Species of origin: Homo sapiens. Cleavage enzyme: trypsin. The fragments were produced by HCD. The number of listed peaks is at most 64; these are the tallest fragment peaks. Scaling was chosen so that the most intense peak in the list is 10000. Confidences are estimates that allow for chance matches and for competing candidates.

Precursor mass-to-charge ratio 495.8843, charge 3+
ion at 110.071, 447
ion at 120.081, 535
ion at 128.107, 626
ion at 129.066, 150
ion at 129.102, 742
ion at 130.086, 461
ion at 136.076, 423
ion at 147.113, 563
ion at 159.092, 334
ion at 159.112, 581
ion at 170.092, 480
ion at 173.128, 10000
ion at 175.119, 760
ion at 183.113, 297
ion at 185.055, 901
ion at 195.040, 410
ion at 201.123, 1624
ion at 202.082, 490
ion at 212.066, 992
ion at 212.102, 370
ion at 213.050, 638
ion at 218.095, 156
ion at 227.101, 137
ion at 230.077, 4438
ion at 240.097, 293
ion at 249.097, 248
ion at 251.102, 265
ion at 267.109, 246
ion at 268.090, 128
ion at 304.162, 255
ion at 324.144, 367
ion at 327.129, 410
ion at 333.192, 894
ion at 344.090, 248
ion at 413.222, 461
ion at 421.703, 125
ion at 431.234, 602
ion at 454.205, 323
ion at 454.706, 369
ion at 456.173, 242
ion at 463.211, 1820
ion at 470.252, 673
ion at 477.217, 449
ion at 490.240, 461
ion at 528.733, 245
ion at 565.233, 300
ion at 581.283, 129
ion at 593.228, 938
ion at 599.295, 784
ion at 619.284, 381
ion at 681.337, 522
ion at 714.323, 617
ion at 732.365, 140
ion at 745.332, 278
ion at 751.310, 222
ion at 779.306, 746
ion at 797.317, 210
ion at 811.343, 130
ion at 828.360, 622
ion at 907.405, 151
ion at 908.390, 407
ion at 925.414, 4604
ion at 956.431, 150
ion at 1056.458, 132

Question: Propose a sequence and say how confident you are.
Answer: SLDNMPNDEHWK, 0.99

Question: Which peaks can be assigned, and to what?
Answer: 110.071 Imm-H, 129.102 y1-18, 130.086 y1-17, 147.113 y1, 159.092 Imm-W, 173.128 a2, 183.113 b2-18, 201.123 b2, 202.082 internal DN-28, 212.102 internal PN, 230.077 internal DN, 249.097 internal EH-18, 267.109 internal EH, 324.144 internal HW, 327.129 internal PND, 333.192 y2, 454.205 y7-18^2, 454.706 y7-18^2+i, 456.173 internal PNDE, 463.211 y7^2, 470.252 y3, 528.733 y8^2, 581.283 y4-18, 593.228 internal PNDEH, 599.295 y4, 714.323 y5, 779.306 internal PNDEHW, 811.343 y6-17, 828.360 y6, 907.405 y7-18, 908.390 y7-17, 925.414 y7, 1056.458 y8